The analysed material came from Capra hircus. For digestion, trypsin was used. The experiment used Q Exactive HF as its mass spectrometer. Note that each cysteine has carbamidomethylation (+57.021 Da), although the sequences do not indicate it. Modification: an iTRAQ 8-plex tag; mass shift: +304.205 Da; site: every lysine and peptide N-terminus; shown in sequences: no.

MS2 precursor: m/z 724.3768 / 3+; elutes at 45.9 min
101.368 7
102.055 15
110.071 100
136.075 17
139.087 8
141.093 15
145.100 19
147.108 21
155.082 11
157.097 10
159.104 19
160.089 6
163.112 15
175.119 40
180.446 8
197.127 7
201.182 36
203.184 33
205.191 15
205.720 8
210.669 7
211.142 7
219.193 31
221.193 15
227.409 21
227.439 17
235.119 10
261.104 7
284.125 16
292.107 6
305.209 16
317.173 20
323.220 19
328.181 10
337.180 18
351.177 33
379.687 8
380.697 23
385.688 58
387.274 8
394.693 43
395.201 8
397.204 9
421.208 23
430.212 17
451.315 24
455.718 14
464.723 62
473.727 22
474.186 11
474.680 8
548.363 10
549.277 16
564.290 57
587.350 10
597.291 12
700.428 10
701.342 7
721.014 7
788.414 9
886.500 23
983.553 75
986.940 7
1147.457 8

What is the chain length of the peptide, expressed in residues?
Peptide length = 18 residues.

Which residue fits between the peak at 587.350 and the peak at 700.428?
That is a gap of 113.078, so it matches leucine or isoleucine (L/I) (residue mass 113.084).

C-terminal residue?
The residue is arginine (R).

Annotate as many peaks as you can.
mz,ion
175.12,y1
387.27,y3
587.35,y5
700.43,y6
886.50,y8
983.55,y9
564.29,b3
701.34,b4
351.18,b4(2+)
394.69,b5(2+)
430.21,b6(2+)
473.73,b7(2+)
385.69,b5-18(2+)
421.21,b6-18(2+)
464.72,b7-18(2+)
155.08,internal PG
284.13,internal EPG
397.20,internal LEPG
102.06,Imm-E
110.07,Imm-H
305.21,tag ion

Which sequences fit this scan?
GSDHSASLEPGELAELVR - 99%